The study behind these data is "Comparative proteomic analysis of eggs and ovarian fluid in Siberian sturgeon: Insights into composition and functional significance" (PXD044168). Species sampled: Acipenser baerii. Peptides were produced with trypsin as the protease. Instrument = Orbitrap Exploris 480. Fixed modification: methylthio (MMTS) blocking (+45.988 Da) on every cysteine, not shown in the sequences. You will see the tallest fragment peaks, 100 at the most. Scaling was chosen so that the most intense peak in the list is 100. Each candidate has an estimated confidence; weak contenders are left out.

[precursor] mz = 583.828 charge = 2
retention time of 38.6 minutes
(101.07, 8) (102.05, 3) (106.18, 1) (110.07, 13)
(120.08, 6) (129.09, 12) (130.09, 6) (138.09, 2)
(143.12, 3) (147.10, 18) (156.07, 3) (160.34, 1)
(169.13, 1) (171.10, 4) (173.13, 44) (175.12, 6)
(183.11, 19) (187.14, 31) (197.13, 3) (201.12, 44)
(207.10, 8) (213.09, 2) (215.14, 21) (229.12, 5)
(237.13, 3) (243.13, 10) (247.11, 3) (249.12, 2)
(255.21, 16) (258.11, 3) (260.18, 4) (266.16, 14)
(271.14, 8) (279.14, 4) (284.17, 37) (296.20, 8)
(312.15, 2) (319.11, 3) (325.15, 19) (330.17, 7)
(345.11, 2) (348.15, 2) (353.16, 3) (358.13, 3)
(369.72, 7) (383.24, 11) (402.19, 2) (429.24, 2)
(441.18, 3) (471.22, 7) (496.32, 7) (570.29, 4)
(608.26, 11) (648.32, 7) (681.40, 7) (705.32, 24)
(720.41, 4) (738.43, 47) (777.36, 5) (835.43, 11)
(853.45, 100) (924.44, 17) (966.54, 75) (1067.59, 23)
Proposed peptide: VTLDGGQLVHK (prob. 0.99)
PTMs: none
Molecular formula: C51H87N15O16
Monoisotopic mass: 1165.6455 Da
Explained intensity: 67%
Cleavages seen: 8 of 10
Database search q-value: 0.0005
Termini: one end was not made by the enzyme
Fragment assignments: 284.17 is y2; 383.24 is y3; 496.32 is y4; 681.40 is y6; 738.43 is y7; 369.72 is y7++; 853.45 is y8; 966.54 is y9; 1067.59 is y10; 201.12 is b2; 429.24 is b4; 130.09 is y1-NH3; 183.11 is b2-H2O; 296.20 is b3-H2O; 173.13 is a2; 187.14 is int(TL-CO); 197.13 is int(TL-H2O); 215.14 is int(TL); 229.12 is int(LD); 312.15 is int(TLD-H2O); 330.17 is int(TLD); 358.13 is int(DGGQ); 101.07 is Imm-Q; 110.07 is Imm-H